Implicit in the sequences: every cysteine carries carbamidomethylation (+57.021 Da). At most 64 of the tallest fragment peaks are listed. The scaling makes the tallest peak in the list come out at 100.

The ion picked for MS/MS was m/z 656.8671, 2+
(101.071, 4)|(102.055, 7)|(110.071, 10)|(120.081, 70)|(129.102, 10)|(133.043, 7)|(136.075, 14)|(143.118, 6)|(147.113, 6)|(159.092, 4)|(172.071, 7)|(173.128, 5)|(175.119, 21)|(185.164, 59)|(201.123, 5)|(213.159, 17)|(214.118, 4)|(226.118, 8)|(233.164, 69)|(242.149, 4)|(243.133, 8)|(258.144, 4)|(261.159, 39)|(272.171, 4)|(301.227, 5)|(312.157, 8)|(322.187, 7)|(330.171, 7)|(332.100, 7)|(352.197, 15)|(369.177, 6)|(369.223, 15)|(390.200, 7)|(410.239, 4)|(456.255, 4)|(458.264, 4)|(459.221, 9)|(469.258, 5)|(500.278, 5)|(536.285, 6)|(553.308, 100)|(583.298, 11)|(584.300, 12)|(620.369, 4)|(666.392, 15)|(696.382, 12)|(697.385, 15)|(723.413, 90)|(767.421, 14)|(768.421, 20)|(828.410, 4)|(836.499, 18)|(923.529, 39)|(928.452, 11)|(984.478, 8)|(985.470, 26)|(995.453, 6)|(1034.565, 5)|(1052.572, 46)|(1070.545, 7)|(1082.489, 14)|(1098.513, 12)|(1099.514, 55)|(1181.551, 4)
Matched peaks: y1 +R (175.119), y2 +P (272.171), y3 +P (369.223), y4 +S (456.255), y5 +P (553.308), y6 +L (666.392), y7 +G (723.413), y8 +L (836.499), y9 +S (923.529), y10 +E (1052.572), b2 +FL (261.159), b3 +E (390.200), y3-17 (352.197), y5-17 (536.285), y8-17^2 (410.239), y10-18 (1034.565), b4-18 (459.221), a2 (233.164), SL-28 internal (173.128), SL internal (201.123), LE internal (243.133), SLG internal (258.144), Imm-E (102.055), Imm-F (120.081)
Likeliest peptide: FLESLGLPSPPR
Est. probability: 99%
Chemical formula: C61H97N15O17; Precursor mass error: +0.7 ppm; Matched intensity: 57%; Bond coverage: 10 of 11; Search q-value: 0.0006; Source protein: Anion exchange protein (Slc4a4, E9Q8N8); Location: 1052-1063; Precursor neutral mass: 1311.720 Da; Order not shown by the fragments: F1-L2

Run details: In terms of species, the sample is from Mus musculus. Digestion was done with trypsin. The peptide ions were fragmented by HCD; the mass spectrometer was Q Exactive Plus.